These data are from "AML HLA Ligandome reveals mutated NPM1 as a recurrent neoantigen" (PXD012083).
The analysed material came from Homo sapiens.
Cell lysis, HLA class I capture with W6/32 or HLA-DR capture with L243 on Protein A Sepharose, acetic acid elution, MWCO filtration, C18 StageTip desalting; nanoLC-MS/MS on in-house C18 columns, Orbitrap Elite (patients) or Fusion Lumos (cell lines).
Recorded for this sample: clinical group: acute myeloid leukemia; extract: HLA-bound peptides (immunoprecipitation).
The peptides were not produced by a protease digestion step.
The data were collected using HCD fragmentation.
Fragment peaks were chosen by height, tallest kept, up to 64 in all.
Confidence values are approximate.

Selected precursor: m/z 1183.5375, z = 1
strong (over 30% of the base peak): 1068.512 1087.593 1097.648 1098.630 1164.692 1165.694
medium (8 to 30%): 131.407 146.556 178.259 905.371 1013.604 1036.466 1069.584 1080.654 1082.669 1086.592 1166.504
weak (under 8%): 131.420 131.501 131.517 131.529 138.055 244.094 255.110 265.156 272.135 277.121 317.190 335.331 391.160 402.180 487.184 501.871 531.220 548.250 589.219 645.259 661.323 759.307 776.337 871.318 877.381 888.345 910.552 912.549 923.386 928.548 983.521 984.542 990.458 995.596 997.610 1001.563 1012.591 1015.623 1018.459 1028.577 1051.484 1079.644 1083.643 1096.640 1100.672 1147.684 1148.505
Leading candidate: DRFENNELF (0.90)
Modified residues: none
Chemical formula: C52H74N14O18
Mass error: -0.3 ppm
Matched intensity: 16%
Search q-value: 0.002
Species: Homo sapiens
Neutral mass: 1182.530 Da
Residues whose order the peaks leave open: F3-E4
Fragment matches: 272.135 (b2+), 531.220 (b4-NH3+), 548.250 (b4+), 645.259 (b5-NH3+), 759.307 (b6-NH3+), 776.337 (b6+), 877.381 (a7+), 888.345 (b7-NH3+), 905.371 (b7+), 990.458 (a8+), 1018.459 (b8+), 1051.484 (y8-NH3+), 1068.512 (y8+), 1166.504 (precursor-NH3+)